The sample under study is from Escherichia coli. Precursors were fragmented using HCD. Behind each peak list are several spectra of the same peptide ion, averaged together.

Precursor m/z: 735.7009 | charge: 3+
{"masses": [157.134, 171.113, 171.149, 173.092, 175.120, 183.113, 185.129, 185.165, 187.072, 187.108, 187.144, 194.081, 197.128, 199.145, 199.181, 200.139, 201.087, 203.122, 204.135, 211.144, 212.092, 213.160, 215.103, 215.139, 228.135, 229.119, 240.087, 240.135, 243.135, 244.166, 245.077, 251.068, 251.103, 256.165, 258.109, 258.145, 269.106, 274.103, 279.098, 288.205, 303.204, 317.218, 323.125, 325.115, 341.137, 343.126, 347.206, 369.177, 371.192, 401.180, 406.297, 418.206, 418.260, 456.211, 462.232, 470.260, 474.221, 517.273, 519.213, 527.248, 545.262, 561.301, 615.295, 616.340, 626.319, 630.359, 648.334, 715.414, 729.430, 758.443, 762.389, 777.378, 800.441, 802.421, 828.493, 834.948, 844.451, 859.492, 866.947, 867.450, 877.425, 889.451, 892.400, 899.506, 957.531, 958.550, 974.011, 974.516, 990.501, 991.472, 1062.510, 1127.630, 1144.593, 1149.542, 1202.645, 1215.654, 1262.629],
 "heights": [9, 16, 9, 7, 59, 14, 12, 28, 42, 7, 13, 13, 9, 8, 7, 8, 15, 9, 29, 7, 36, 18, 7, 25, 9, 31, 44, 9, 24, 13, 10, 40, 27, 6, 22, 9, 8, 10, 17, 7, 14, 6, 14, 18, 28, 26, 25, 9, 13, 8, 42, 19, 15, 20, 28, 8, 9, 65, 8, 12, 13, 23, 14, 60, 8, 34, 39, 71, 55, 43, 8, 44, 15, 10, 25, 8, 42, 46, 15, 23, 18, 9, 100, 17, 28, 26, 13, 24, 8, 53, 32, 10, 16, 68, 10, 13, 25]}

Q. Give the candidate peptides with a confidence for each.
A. DASSIAVGE[Methyl]VISAVDESVDATR
Assignment confidence: high

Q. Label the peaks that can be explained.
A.
- y1, 175.12
- b2, 187.07
- int AVG, 228.14
- int SAV-H2O, 240.14
- int SAV, 258.15
- b3, 274.10
- b4-H2O, 343.13
- y3, 347.21
- int AVGE[Methyl], 371.19
- b5-H2O, 456.21
- y4, 462.23
- b5, 474.22
- b6-H2O, 527.25
- b6, 545.26
- y5, 561.30
- b7-H2O, 626.32
- y6, 648.33
- y7, 777.38
- y8, 892.40
- y9, 991.47
- y10, 1062.51
- y11, 1149.54
- y12, 1262.63

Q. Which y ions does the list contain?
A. y1, y3, y4, y5, y6, y7, y8, y9, y10, y11 and y12.

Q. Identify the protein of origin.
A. HTH-type transcriptional regulator IscR (iscR, P0AGK8), residues 70 to 91.

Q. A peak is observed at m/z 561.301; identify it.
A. At m/z 561.301: y5, corresponding to the last 5 residues (VDATR), charge 1+.